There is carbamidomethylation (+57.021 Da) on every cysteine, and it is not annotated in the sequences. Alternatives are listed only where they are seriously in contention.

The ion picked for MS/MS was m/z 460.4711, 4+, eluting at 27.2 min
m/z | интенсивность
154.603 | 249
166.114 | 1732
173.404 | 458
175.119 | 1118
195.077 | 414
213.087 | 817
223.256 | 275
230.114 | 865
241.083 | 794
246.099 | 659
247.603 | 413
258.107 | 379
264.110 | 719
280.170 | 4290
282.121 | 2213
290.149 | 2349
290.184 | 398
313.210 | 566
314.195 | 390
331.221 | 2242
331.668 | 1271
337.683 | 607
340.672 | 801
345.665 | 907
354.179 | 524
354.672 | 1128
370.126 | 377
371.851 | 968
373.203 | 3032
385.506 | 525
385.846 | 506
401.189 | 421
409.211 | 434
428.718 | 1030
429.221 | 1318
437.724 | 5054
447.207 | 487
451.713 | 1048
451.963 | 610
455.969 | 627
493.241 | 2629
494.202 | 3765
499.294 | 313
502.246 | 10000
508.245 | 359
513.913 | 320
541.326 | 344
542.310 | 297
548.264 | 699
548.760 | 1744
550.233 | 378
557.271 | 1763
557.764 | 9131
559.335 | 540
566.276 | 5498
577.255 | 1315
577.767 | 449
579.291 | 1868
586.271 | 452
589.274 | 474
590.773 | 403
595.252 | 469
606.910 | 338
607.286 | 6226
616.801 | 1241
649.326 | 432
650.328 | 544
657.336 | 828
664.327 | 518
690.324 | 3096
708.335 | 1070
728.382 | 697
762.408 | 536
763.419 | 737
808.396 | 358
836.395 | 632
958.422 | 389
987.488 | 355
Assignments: y2 2+ at 166.114, y1 at 175.119, int PD at 213.087, int TQ at 230.114, b5 2+ at 247.603, int QE at 258.107, b3-H2O at 264.110, y4 2+ at 280.170, b3 at 282.121, y2-H2O at 313.210, y2-NH3 at 314.195, y2 at 331.221, y5 2+ at 337.683, b7-H2O 2+ at 345.665, b7 2+ at 354.672, y6 2+ at 373.203, y7-H2O 2+ at 428.718, y3-NH3 at 429.221, y7 2+ at 437.724, p-H2O 4+ at 455.969, y8-H2O 2+ at 493.241, b5 at 494.202, y8 2+ at 502.246, y4-H2O at 541.326, y4-NH3 at 542.310, y9-H2O 2+ at 557.271, y9-NH3 2+ at 557.764, y4 at 559.335, y9 2+ at 566.276, a6 at 579.291, b6-H2O at 589.274, b6 at 607.286, y10 2+ at 616.801, y5-NH3 at 657.336, b7-H2O at 690.324, b7 at 708.335, a8 at 808.396, b8 at 836.395
First choice: GSHPDLTQEEADLDRR
Confidence: 0.99
Precursor mass error: -0.1 ppm | Share of listed intensity explained: 76% | Bonds covered: 11 of 15 | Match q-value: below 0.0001 | Protein match: Copper-sensing transcriptional repressor CsoR (csoR, A0A0D8FYY4) | Location: 20-35 | Taxon: Ferrimicrobium acidiphilum | Observed mass: 1837.855 Da | Cleavage: one end was not made by the enzyme | Order not fixed by the main ion series: G1-H3, P4-D5, L13-D14

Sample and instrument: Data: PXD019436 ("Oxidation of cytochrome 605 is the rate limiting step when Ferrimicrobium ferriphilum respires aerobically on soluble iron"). Biological source: Ferrimicrobium acidiphilum DSM 19497. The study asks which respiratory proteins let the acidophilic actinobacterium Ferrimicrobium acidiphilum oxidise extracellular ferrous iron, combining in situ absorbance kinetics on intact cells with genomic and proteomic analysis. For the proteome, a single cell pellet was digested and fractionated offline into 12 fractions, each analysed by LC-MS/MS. Experimental condition: strain: DSM 19497; material: cells. Protease: trypsin. Spectra were acquired by HCD fragmentation; the instrument was Orbitrap Fusion.